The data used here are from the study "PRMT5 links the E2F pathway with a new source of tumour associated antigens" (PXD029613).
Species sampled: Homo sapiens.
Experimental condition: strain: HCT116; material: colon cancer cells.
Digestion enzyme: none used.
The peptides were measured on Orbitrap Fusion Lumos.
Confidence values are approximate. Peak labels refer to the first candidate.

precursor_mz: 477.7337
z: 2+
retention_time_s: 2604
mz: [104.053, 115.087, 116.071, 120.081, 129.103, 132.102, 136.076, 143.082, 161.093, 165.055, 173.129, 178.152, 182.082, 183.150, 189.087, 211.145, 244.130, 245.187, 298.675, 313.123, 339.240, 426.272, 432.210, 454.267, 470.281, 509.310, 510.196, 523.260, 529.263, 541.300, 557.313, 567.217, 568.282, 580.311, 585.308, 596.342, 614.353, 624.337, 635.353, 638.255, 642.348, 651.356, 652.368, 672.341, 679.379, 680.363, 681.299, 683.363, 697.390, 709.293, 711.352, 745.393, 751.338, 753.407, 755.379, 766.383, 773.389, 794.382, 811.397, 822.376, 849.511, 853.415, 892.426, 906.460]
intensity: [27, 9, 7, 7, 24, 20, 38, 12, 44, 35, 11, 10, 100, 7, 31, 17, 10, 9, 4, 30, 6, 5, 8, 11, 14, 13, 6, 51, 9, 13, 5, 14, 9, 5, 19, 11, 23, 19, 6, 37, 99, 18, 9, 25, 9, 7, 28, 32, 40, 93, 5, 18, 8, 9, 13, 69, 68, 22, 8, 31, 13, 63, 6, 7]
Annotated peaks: 182.082 -> y1+ | 313.123 -> y2+ | 523.260 -> y4+ | 651.356 -> y5+ | 766.383 -> y6+ | 853.415 -> y7+ | 189.087 -> b2+ | 432.210 -> b4+ | 529.263 -> b5+ | 642.348 -> b6+ | 773.389 -> b7+ | 624.337 -> b6-H2O+ | 755.379 -> b7-H2O+ | 161.093 -> a2+ | 614.353 -> a6+ | 745.393 -> a7+ | 183.150 -> internal PL-CO | 211.145 -> internal PL | 244.130 -> internal DK | 339.240 -> internal KPL | 454.267 -> internal DKPL | 470.281 -> internal KPLM | 104.053 -> Imm-M | 136.076 -> Imm-Y
Assignment: TSDKPLMY
Probability correct: 0.99
Modifications: none; Molecular formula: C42H67N9O14S; Calculated mass: 953.4528 Da; Precursor mass error: +0.0 ppm; Intensity explained: 55%; Cleavages seen: 7 of 7; Protein match: Ubinuclein-2 (UBN2, Q6ZU65); Order not shown by the fragments: none